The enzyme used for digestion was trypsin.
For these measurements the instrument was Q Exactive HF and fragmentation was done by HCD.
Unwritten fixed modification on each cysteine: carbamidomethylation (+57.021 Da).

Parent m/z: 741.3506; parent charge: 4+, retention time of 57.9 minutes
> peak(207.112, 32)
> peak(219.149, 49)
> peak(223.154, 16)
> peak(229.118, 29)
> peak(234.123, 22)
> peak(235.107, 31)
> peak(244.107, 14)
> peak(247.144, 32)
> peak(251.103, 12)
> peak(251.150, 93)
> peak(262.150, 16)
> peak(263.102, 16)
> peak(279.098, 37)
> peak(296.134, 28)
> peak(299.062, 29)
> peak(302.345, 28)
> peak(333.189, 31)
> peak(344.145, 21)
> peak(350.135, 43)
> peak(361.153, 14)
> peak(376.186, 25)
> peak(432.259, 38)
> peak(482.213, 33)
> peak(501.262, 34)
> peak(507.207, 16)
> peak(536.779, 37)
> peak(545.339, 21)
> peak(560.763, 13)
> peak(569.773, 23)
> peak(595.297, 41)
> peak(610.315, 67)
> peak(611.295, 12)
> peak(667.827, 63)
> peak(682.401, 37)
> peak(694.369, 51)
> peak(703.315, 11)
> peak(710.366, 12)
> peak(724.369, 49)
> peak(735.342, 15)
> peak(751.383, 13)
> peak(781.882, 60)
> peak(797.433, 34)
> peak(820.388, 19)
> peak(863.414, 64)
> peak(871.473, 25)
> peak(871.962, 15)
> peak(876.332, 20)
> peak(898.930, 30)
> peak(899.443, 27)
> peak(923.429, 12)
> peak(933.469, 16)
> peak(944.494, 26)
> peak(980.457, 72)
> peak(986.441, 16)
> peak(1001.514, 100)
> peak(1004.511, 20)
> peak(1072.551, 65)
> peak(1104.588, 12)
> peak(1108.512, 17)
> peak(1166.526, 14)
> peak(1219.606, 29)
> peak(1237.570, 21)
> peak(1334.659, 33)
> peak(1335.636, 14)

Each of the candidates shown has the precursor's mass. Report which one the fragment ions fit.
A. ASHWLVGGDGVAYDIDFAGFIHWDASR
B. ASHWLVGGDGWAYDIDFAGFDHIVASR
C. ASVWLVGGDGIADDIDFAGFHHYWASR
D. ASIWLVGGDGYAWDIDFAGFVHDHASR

Answer B: ASHWLVGGDGWAYDIDFAGFDHIVASR. Match counts for b and y ions: 9 for A, 28 for B, 2 for C and 2 for D.

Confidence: confident, 99%
Fragment annotation: y2 at 262.150; y3 at 333.189; y4 at 432.259; y5 at 545.339; y6 at 682.401; y7 at 797.433; y8 at 944.494; y9 at 1001.514; y9^2 at 501.262; y10 at 1072.551; y10^2 at 536.779; y11 at 1219.606; y11^2 at 610.315; y12 at 1334.659; y12^2 at 667.827; y13^2 at 724.369; y14^2 at 781.882; y15^2 at 863.414; y16^2 at 898.930; b3 at 296.134; b4 at 482.213; b5 at 595.297; b6 at 694.369; b7 at 751.383; b9 at 923.429; b10 at 980.457; b11 at 1166.526; b12 at 1237.570; internal AY-CO at 207.112; internal HI-CO at 223.154; internal DI at 229.118; internal AY at 235.107; internal GW at 244.107; internal YD-CO at 251.103; internal HI at 251.150; internal DF at 263.102; internal YD at 279.098; internal DID at 344.145; internal AYD at 350.135; internal IDF at 376.186; internal YDID at 507.207